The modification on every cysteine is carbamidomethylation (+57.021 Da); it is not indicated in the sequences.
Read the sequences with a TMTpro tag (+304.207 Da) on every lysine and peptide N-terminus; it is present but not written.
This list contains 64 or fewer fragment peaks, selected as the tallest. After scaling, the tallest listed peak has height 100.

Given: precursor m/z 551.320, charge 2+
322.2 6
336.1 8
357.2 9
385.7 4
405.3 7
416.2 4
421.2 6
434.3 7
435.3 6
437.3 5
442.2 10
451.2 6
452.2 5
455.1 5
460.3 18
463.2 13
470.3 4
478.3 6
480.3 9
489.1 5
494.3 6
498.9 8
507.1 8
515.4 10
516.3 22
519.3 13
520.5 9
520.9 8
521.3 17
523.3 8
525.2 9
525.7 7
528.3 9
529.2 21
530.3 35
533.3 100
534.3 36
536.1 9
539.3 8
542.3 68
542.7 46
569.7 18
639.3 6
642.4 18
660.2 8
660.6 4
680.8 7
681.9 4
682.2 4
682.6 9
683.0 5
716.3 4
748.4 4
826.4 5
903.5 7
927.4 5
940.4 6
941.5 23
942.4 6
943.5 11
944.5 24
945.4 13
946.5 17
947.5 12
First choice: HAEALTR - fairly confident
Modifications: only the fixed ones; Molecular formula: C41[13C]7H81N13[15N]2O14; Explained intensity: 16%; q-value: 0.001; Protein match: Octaprenyl-diphosphate synthase (KY5_4728, A0A291QE10); Species: Streptomyces formicae
Annotated peaks: 542.3 -> p-H2O++ | 642.4 -> b(3) | 460.3 -> y(4) | 442.2 -> b(1) | 660.2 -> y(6) | 826.4 -> b(5) | 927.4 -> b(6)

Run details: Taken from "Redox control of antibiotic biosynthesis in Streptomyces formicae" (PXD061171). The analysed material came from Streptomyces formicae. Sample details: material: whole-cell biomass; medium: SFM agar; time: 5 days growth. Proteins were digested with trypsin. Spectra were recorded on Orbitrap Eclipse using CID fragmentation. Fragment tolerance: 0.5 m/z.